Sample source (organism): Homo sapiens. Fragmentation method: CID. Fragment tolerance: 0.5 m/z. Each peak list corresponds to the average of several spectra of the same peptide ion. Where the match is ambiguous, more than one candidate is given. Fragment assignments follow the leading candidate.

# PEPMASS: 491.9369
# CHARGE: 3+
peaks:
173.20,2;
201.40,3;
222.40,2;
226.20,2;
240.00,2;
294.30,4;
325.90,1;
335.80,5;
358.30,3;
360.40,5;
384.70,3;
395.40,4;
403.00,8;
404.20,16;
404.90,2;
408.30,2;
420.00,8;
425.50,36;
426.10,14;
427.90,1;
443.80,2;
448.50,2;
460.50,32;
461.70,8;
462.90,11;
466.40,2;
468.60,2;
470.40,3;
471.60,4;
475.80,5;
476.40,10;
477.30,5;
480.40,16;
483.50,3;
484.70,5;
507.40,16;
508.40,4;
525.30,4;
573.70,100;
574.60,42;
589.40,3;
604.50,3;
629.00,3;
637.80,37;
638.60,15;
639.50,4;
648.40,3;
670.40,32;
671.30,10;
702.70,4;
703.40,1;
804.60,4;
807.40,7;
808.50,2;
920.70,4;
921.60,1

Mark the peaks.
360.40 y3, 507.40 y4, 670.40 y5, 335.80 y5++, 807.40 y6, 404.20 y6++, 920.70 y7, 460.50 y7++, 573.70 y9++, 637.80 y10++, 425.50 y10+++, 426.10 b4, 804.60 b7, 403.00 b7++, 173.20 a2, 508.40 y4 iso1, 671.30 y5 iso1, 808.50 y6 iso1, 921.60 y7 iso1

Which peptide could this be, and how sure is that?
#1 AEKPKLHYFNAR 99%

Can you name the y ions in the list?
y3, y4, y5, y6, y7, y9 and y10.

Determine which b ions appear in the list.
b4 and b7.

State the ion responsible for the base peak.
m/z 573.70 is labelled y9++, which refers to the last 9 residues (PKLHYFNAR), charge 2+.